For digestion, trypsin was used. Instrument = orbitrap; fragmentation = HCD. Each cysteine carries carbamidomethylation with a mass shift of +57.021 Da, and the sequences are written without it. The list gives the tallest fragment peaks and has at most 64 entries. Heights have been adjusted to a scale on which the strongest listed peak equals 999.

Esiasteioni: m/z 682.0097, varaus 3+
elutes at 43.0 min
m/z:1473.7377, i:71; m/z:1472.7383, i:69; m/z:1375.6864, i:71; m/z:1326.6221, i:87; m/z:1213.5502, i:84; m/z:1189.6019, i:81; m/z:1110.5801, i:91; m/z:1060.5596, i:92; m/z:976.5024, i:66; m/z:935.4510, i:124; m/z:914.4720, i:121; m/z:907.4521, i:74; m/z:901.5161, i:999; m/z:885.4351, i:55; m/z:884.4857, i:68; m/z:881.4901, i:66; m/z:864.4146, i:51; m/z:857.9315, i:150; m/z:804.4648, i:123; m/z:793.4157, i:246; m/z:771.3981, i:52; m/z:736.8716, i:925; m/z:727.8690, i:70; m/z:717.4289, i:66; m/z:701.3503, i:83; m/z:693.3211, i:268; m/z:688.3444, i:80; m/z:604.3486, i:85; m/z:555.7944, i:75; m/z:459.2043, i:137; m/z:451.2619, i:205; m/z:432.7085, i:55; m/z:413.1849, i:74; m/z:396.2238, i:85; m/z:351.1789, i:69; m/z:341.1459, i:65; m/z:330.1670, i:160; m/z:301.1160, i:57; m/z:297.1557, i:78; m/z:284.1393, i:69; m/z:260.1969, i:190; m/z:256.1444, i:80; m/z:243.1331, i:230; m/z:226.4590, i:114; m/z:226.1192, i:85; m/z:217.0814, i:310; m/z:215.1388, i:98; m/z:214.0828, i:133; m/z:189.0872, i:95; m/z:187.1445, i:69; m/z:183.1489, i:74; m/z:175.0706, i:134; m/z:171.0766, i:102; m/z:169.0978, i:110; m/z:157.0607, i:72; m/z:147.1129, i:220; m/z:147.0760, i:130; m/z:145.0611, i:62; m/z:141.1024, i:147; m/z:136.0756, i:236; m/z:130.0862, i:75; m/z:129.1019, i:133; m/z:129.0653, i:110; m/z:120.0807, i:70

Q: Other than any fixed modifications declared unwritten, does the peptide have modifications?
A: Modifications to report: none.

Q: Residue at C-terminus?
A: Lysine, written K.

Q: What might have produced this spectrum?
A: TDIELPWEQTNKVDDLK - 99%

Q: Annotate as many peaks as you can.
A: [(129.1019, "y1-H2O"), (130.0862, "y1-NH3"), (147.1129, "y1"), (189.0872, "a2"), (217.0814, "b2"), (260.1969, "y2"), (330.1670, "b3"), (459.2043, "b4"), (688.3444, "y11++"), (727.8690, "y12-H2O++"), (736.8716, "y12++"), (793.4157, "y13++"), (857.9315, "y14++"), (914.4720, "y15++"), (1060.5596, "y9"), (1189.6019, "y10"), (1213.5502, "b10"), (1375.6864, "y11"), (1472.7383, "y12"), (1473.7377, "y12 13C")]
Further peaks fit a co-eluting peptide: RHPYFYAPELLYYANK, 3+, precursor 682.35. Ions: b5 701.3503, y6 771.3981, b6 864.4146, y7 884.4857, b7 935.4510, y9 1110.5801